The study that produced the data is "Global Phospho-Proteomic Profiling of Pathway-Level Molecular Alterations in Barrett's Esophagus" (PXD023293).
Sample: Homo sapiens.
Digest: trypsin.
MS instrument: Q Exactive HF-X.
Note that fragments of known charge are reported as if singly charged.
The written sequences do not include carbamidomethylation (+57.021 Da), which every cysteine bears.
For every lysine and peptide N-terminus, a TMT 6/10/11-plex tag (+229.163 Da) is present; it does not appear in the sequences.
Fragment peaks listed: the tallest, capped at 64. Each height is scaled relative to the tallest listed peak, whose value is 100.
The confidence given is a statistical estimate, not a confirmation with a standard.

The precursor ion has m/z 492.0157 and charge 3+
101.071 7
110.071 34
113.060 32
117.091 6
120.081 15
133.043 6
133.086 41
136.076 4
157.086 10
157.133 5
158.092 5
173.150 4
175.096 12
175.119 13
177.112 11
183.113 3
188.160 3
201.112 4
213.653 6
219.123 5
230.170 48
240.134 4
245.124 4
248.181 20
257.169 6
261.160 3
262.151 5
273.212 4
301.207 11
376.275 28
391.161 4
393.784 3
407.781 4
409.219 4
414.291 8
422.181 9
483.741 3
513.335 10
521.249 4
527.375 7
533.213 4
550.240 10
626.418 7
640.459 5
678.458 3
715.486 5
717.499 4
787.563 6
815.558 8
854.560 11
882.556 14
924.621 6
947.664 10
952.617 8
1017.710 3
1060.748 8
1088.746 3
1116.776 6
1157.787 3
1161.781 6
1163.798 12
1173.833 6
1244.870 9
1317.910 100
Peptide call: ALLLTKK
Confidence: 90%
Modified residues: only the fixed ones
Calculated mass: 1473.0263 Da
Bonds covered: 5 of 6
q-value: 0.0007
Protein's organism: Homo sapiens
Neutral mass: 1473.025 Da
Order taken from the database: T5-K6
Ions assigned: y1 at 376.28, y4 at 947.66, y5 at 1060.75, y6 at 1173.83, b1 at 301.21, b2 at 414.29, b3 at 527.38, b4 at 640.46, a1 at 273.21, whole tag at 230.17